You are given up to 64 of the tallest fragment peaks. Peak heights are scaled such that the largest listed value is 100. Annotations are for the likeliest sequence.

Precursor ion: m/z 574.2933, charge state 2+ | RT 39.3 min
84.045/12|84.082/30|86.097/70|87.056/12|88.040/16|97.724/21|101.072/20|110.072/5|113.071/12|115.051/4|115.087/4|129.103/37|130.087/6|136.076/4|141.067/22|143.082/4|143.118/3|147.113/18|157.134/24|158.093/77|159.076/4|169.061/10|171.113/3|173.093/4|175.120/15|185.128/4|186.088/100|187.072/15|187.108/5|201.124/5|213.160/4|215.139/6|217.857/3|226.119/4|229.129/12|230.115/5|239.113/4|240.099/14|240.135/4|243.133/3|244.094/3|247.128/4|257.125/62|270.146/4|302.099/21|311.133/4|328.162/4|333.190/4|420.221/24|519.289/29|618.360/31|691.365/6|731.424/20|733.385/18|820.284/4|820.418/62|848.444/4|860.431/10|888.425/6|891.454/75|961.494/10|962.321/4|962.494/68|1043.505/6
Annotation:
* 175.12 = y1 +R
* 333.19 = y3 +AS
* 420.22 = y4 +S
* 519.29 = y5 +V
* 618.36 = y6 +V
* 733.39 = y7 +D
* 820.42 = y8 +S
* 891.45 = y9 +A
* 962.49 = y10 +A
* 186.09 = b2 +NA
* 257.13 = b3 +A
* 328.16 = b4 +A
* 169.06 = b2-NH3
* 239.11 = b3-H2O
* 240.10 = b3-NH3
* 311.13 = b4-NH3
* 87.06 = a1
* 158.09 = a2
* 229.13 = a3
* 115.09 = internal AA-CO
* 141.07 = internal AS-H2O
* 143.08 = internal AA
* 159.08 = internal AS
* 187.11 = internal VS
* 230.12 = internal AAS
* 88.04 = Imm-D
First choice: NAAASDVVSASR
ID confidence: firm
Elemental formula: C45H78N16O19
Theoretical neutral mass: 1146.5629 Da
Mass error: +8.0 ppm
Protein: Talin (NEMVEDRAFT_v1g159935, A7RL15)
Location: 1266-1277
Species: Nematostella vectensis
Precursor neutral mass: 1146.572 Da
Termini: one end was not made by the enzyme
Order not shown by the fragments: N1-A2, A10-S11

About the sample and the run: The sample material stems from Nematostella vectensis. Conditions of this sample: material: whole polyps (3 females pooled); strain: North Carolina population; treatment: control (20 °C, normal conditions). enzyme=trypsin. Which instrument and fragmentation? Q Exactive and HCD.